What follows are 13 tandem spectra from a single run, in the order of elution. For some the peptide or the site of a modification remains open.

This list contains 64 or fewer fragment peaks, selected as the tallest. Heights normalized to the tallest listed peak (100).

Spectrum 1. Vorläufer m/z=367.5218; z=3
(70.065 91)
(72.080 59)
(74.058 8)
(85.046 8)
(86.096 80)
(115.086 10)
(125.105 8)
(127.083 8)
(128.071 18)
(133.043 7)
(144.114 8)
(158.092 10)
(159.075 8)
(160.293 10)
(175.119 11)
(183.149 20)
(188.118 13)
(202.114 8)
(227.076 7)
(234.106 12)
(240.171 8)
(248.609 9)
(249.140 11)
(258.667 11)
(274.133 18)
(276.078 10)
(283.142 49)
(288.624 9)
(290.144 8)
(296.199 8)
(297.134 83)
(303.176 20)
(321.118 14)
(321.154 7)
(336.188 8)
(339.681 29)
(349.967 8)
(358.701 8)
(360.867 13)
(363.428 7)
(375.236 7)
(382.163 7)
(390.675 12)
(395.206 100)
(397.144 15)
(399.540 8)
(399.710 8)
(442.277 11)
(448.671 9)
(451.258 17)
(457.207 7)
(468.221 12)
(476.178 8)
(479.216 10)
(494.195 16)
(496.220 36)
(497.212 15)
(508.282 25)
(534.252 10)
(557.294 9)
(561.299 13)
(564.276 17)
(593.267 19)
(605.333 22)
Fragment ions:
- 70.065: imm P
- 72.080: imm V
- 86.096: imm L/I
- 158.092: y1-NH3
- 175.119: y1
- 248.609: b5 2+
- 297.134: b6 2+
- 303.176: y5 2+
- 321.154: y2-NH3
- 395.206: y3
- 397.144: b4
- 468.221: a5
- 496.220: b5
- 508.282: y4
- 593.267: b6
- 605.333: y5
Peptide: SDHGVPIGYR
How sure: very high
Order taken from the database: S1-G4, G8-Y9

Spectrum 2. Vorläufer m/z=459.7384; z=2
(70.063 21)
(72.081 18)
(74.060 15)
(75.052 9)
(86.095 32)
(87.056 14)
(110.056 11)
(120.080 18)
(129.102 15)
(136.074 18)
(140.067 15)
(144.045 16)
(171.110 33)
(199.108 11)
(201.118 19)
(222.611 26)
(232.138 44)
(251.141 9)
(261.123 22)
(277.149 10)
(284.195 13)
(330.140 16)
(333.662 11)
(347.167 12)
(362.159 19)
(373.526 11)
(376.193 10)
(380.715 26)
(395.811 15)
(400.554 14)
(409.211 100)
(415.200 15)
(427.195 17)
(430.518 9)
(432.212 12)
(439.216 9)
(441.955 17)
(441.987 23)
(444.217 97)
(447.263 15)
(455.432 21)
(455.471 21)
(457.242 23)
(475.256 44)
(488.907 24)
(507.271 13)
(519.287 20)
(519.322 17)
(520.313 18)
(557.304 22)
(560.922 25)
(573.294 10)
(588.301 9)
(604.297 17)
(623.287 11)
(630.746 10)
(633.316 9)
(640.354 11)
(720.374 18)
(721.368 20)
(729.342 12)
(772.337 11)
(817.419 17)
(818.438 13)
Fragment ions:
- 70.063: imm P
- 74.060: a1
- 86.095: imm L/I
- 136.074: imm Y
- 171.110: a2
- 199.108: b2
- 222.611: y4 2+
- 232.138: y2
- 261.123: int. PY
- 330.140: y3-NH3
- 347.167: y3
- 409.211: y7 2+
- 427.195: y4-NH3
- 444.217: y4
- 447.263: a4
- 457.242: b4-H2O
- 475.256: b4
- 557.304: y5
- 720.374: y6
- 817.419: y7
Peptide: TPYLPDGR
How sure: very high
Order taken from the database: G7-R8

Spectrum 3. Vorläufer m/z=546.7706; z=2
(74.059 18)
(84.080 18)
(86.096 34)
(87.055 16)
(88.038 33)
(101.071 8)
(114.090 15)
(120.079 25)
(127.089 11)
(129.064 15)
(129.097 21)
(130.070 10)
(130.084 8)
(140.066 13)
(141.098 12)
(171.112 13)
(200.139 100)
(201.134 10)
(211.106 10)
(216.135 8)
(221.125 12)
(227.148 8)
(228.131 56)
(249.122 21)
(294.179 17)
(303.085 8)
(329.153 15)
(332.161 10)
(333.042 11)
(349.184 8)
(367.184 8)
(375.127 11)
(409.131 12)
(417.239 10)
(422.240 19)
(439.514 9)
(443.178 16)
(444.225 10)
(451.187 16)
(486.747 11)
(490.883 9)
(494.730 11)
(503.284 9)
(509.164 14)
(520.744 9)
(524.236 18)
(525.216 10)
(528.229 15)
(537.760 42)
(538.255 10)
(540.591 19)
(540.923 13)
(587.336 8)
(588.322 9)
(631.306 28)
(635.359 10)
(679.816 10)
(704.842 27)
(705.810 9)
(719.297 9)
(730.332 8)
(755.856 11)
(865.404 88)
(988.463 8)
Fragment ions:
- 84.080: imm K-NH3
- 86.096: imm L/I
- 87.055: a1
- 88.038: imm D
- 120.079: imm F
- 130.084: y1-NH3
- 200.139: a2
- 211.106: b2-NH3
- 228.131: b2
- 294.179: y2
- 367.184: y7-NH3 2+
- 422.240: y4
- 537.760: precursor-H2O 2+
- 538.255: precursor-NH3 2+
- 635.359: y6
- 865.404: y8
Peptide: NLDDNVGAFK
How sure: high
Order taken from the database: N1-L2, N5-V6, G7-A8, F9-K10

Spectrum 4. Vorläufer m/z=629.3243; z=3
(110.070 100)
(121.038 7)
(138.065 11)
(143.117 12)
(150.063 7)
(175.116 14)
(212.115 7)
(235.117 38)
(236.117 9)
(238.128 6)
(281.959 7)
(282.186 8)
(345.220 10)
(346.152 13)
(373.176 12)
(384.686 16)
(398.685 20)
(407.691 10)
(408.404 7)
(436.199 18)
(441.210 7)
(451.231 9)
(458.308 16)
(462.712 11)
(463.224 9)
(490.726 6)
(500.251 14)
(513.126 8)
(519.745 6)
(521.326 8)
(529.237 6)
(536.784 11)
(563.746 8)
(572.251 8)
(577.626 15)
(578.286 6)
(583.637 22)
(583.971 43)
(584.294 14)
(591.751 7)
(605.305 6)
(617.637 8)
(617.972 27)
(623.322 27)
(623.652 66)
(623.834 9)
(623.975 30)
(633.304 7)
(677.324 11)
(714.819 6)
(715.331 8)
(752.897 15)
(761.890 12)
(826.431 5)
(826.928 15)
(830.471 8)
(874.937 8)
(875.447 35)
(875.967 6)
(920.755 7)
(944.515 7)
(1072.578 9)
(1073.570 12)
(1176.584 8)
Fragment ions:
- 110.070: imm H
- 175.116: y1
- 235.117: b2
- 345.220: y3
- 346.152: b3-H2O
- 398.685: b7-H2O 2+
- 407.691: b7 2+
- 436.199: b8 2+
- 458.308: y4
- 462.712: b9-H2O 2+
- 519.745: b10-H2O 2+
- 536.784: y11 2+
- 563.746: b11-NH3 2+
- 572.251: b11 2+
- 591.751: b12-H2O 2+
- 605.305: y12 2+
- 623.322: precursor-H2O 3+
- 623.652: precursor-NH3 3+
- 677.324: b6
- 714.819: b14 2+
- 752.897: y15-H2O 2+
- 761.890: y15 2+
- 826.431: y16 2+
- 830.471: y8
- 874.937: y17 2+
- 944.515: y9
- 1072.578: y11
Peptide: HPEELAHGANSGLDIAVR
How sure: very high
Order taken from the database: E4-A6, G12-D14, A16-V17

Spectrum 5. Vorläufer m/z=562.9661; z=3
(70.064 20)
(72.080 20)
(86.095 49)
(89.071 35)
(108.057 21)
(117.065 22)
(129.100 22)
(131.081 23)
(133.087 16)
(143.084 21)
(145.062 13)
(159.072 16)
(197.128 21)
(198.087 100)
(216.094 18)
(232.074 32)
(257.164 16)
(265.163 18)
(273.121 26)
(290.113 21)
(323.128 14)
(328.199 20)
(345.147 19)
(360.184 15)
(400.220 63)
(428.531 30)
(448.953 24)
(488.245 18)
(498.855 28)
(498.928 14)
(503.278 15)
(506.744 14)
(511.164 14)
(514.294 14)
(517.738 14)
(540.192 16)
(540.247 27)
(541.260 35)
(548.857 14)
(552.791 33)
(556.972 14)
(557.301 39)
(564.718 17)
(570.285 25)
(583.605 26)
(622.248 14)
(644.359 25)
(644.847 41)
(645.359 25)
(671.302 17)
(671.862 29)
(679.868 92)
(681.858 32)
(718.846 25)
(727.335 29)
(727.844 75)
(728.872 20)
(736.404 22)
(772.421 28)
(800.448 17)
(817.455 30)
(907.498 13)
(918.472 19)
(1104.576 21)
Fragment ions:
- 86.095: imm L/I
- 117.065: a2
- 145.062: b2
- 198.087: b3-H2O
- 273.121: int. GTN
- 400.220: b5
- 556.972: precursor-H2O 3+
- 557.301: precursor-NH3 3+
- 644.359: y12 2+
- 679.868: y13 2+
- 736.404: y14 2+
- 817.455: y7
- 918.472: y8
Peptide: GSALAALQGTNEEIGKK
How sure: high
Order taken from the database: G1-S2, A6-G9, N11-K17

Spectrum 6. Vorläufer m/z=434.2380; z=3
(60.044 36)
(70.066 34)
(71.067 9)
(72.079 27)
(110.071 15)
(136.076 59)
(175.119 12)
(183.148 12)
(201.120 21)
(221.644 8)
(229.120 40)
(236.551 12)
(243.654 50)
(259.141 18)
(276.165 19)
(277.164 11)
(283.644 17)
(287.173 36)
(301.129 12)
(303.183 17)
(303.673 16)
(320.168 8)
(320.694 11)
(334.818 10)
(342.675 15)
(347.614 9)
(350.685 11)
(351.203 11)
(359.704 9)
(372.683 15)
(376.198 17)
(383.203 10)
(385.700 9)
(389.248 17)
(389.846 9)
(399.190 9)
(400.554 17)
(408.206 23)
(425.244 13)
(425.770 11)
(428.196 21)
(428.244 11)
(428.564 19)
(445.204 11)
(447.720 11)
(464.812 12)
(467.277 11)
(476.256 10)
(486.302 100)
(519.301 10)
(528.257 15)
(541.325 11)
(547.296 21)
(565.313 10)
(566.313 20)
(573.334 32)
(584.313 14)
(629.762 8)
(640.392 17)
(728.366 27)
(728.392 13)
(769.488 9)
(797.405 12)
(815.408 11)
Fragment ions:
- 60.044: imm S
- 70.066: imm P
- 72.079: imm V
- 110.071: imm H
- 136.076: imm Y
- 175.119: y1
- 243.654: y4 2+
- 259.141: y2-NH3
- 276.165: y2
- 287.173: y5 2+
- 359.704: y6-H2O 2+
- 389.248: y3
- 408.206: b8 2+
- 428.564: precursor-NH3 3+
- 447.720: b9-H2O 2+
- 476.256: b5-H2O
- 486.302: y4
- 547.296: b6-H2O
- 565.313: b6
- 573.334: y5
- 728.366: b7
- 797.405: b8-H2O
- 815.408: b8
Peptide: GVHLSAYSPLTR
How sure: very high
Order taken from the database: G1-A6

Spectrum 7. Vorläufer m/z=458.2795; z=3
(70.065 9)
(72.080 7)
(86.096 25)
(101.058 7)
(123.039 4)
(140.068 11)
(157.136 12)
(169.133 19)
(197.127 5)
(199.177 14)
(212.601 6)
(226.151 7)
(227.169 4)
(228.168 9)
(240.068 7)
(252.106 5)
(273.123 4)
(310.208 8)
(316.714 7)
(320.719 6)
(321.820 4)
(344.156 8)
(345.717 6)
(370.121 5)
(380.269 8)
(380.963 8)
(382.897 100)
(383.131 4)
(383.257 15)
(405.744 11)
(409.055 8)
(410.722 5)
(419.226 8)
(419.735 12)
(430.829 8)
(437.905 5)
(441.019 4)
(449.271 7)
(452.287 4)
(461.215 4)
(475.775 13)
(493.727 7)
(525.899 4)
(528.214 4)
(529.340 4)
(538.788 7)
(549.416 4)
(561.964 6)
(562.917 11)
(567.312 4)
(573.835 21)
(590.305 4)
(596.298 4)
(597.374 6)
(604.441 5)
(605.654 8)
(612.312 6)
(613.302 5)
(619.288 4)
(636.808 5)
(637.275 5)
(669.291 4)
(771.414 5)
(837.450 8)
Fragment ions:
- 70.065: imm P
- 72.080: imm V
- 86.096: imm L/I
- 199.177: a2
- 273.123: y2-NH3
- 410.722: y7-NH3 2+
- 419.226: y7 2+
- 452.287: precursor-H2O 3+
- 475.775: y8 2+
- 573.835: y10 2+
- 612.312: y5
- 837.450: y7
Peptide: LIPVIPKPPQDR
How sure: high
Order taken from the database: P3-V4, P6-K7, P8-R12

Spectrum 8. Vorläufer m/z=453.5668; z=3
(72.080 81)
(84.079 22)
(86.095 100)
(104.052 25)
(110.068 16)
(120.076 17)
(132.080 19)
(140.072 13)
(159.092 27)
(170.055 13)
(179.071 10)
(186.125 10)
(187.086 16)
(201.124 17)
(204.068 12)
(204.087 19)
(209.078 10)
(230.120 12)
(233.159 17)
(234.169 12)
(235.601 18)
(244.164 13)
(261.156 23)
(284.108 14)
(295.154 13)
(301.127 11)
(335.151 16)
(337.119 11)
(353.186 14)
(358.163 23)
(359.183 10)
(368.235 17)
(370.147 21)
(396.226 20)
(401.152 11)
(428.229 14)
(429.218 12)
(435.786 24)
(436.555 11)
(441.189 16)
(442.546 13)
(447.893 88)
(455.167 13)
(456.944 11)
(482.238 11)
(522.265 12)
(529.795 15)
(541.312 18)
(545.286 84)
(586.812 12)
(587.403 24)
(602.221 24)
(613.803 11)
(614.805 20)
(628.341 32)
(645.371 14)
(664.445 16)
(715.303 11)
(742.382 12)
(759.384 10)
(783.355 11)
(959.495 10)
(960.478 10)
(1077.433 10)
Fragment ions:
- 72.080: imm V
- 86.095: imm L/I
- 104.052: imm M
- 110.068: imm H
- 159.092: imm W
- 284.108: b2-NH3
- 301.127: b2
- 428.229: y4
- 447.893: precursor-NH3 3+
- 529.795: y10 2+
- 541.312: y5
- 586.812: y11 2+
- 628.341: y6
- 759.384: y7
- 959.495: y9
Peptide: WNVSLMSLSGHK
How sure: very high
Order taken from the database: S4-L5, S9-K12

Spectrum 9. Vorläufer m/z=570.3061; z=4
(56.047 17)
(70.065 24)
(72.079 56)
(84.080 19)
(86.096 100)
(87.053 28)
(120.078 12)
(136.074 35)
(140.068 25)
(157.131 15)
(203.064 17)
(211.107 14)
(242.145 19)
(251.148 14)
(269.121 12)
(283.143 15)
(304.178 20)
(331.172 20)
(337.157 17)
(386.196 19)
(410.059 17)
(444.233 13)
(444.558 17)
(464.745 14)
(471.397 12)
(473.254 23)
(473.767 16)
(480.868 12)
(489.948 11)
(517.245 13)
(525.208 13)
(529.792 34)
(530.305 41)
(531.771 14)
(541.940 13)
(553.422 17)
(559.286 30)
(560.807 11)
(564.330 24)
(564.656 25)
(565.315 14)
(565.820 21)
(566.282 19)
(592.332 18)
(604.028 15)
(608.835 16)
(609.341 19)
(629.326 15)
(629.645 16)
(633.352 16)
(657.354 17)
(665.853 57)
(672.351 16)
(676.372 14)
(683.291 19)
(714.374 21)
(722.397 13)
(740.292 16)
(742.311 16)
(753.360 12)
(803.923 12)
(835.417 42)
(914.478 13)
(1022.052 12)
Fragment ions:
- 72.079: imm V
- 84.080: imm K-NH3
- 86.096: imm L/I
- 87.053: imm N
- 136.074: imm Y
- 203.064: b2
- 444.233: y13 3+
- 464.745: y9-NH3 2+
- 473.254: y9 2+
- 529.792: y10 2+
- 531.771: b9 2+
- 565.315: y11 2+
- 566.282: b10-H2O 2+
- 608.835: y12 2+
- 609.341: y12 2+ isotope
- 665.853: y13 2+
- 672.351: b6
- 722.397: y14 2+
- 803.923: y15 2+
- 835.417: b7
Peptide: SDLKDLYINSAIQVDVSGGRK
How sure: high
Order taken from the database: S1-D2, L3-L6, Q13-K21

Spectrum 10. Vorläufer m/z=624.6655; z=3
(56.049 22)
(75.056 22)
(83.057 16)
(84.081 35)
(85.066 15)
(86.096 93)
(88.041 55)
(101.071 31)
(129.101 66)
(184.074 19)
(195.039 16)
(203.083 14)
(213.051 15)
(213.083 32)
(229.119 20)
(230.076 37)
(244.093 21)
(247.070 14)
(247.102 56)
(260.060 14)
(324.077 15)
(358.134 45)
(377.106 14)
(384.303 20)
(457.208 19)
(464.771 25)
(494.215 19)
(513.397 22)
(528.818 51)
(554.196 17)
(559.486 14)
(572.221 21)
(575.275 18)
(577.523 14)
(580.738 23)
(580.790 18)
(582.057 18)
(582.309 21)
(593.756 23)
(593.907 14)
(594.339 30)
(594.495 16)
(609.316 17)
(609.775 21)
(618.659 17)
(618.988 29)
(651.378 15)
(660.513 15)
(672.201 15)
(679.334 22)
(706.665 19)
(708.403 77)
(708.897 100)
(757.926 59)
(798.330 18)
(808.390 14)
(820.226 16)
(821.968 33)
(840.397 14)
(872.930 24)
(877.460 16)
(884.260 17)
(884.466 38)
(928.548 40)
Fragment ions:
- 84.081: imm K-NH3
- 86.096: imm L/I
- 101.071: imm Q
- 213.051: b2-NH3
- 230.076: b2
- 358.134: b3
- 457.208: b4
- 464.771: y8 2+
- 528.818: y9 2+
- 572.221: b5
- 594.339: y10 2+
- 618.659: precursor-H2O 3+
- 618.988: precursor-NH3 3+
- 708.403: y12 2+
- 757.926: y13 2+
- 798.330: b7-H2O
- 821.968: y14 2+
- 928.548: y8
Peptide: NDQVDLMKPDTTIILR
How sure: high
Order taken from the database: N1-D2, P9-R16

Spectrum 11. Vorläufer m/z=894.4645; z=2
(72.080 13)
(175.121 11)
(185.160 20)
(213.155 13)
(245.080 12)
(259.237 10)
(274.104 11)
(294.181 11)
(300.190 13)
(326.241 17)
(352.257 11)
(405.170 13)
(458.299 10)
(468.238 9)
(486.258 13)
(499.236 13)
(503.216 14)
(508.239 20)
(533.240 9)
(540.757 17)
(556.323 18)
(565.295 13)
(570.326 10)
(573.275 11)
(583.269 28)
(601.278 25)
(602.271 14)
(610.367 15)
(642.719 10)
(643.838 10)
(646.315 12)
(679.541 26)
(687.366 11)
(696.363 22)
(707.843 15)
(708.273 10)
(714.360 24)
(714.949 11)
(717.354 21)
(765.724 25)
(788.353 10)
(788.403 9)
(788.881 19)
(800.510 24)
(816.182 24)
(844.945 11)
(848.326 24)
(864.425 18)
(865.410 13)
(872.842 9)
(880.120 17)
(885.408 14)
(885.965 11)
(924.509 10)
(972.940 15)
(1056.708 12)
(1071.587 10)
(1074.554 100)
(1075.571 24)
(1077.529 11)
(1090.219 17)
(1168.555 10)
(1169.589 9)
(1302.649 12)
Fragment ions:
- 72.080: imm V
- 175.121: y1
- 274.104: int. GSE
- 405.170: y3
- 468.238: b5-H2O
- 486.258: b5
- 533.240: y4
- 583.269: b6-H2O
- 601.278: b6
- 646.315: y5
- 696.363: b7-H2O
- 707.843: y12-NH3 2+
- 714.360: b7
- 717.354: y6
- 864.425: y7
- 885.965: precursor-NH3 2+
- 924.509: b9
- 1071.587: b10
- 1074.554: y9
- 1302.649: y11
Peptide: VLGSEDLPIFALQDDR
How sure: very high
Order taken from the database: V1-E5, P8-I9

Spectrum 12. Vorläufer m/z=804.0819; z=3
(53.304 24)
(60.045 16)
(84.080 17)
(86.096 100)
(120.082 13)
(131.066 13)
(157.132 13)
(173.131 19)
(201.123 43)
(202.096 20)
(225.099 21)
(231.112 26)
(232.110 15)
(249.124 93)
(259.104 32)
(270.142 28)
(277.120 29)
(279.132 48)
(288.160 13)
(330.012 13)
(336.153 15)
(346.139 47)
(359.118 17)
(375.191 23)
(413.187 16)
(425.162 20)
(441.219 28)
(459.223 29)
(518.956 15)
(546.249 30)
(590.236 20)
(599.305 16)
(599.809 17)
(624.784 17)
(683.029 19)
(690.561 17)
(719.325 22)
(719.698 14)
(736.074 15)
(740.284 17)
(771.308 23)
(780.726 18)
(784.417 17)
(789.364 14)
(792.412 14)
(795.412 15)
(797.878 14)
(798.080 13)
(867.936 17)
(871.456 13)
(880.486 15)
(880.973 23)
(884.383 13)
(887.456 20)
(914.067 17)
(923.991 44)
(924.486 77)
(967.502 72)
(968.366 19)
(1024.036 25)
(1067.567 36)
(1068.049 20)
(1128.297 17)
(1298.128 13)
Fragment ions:
- 60.045: imm S
- 84.080: imm K-NH3
- 86.096: imm L/I
- 120.082: imm F
- 249.124: a2
- 259.104: b2-H2O
- 277.120: b2
- 336.153: a3
- 346.139: b3-H2O
- 375.191: int. SLSS
- 459.223: b4-H2O
- 546.249: b5-H2O
- 798.080: precursor-H2O 3+
- 871.456: y16-H2O 2+
- 880.486: y16 2+
- 923.991: y17 2+
- 924.486: y17 2+ isotope
- 967.502: y18 2+
- 1024.036: y19 2+
- 1067.567: y20 2+
Peptide: EFSLSSTDLFHSPAGFVQLSLK
How sure: low

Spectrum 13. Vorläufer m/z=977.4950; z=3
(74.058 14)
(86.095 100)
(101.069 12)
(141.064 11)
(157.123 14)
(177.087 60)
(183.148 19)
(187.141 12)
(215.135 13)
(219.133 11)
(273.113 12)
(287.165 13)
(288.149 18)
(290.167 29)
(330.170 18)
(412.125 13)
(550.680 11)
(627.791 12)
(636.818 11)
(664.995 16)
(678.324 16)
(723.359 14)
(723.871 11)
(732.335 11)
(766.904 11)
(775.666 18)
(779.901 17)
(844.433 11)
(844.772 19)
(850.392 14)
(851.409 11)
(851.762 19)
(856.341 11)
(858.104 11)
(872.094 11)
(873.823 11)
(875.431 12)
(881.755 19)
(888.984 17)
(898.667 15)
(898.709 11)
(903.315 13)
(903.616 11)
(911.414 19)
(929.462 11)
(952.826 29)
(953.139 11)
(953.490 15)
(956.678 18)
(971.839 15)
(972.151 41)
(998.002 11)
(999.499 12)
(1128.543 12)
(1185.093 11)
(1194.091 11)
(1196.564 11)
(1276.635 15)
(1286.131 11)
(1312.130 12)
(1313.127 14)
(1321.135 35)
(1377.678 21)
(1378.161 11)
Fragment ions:
- 86.095: imm L/I
- 177.087: y2
- 290.167: y3
- 678.324: y14-NH3 2+
- 723.359: b14 2+
- 779.901: b15 2+
- 998.002: y20-H2O 2+
- 1128.543: b22 2+
- 1185.093: b23 2+
- 1276.635: b25-H2O 2+
- 1312.130: b26-H2O 2+
- 1313.127: y26-H2O 2+
- 1321.135: b26 2+
- 1377.678: b27 2+
Peptide: LSSATTDLEKAEAQIGVDMHSALNSALTG
How sure: low

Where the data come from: The sample under study is from Morus alba. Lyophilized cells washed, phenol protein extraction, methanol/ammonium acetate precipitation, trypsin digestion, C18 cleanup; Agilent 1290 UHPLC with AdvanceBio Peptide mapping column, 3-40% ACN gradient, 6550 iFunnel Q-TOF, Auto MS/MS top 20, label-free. Experimental condition: material: suspension culture cells; extract: total protein, phenol extraction, tryptic digest. The protein sample was treated with trypsin for digestion. Run on 6550 iFunnel Q-TOF LC/MS, fragmented with CID.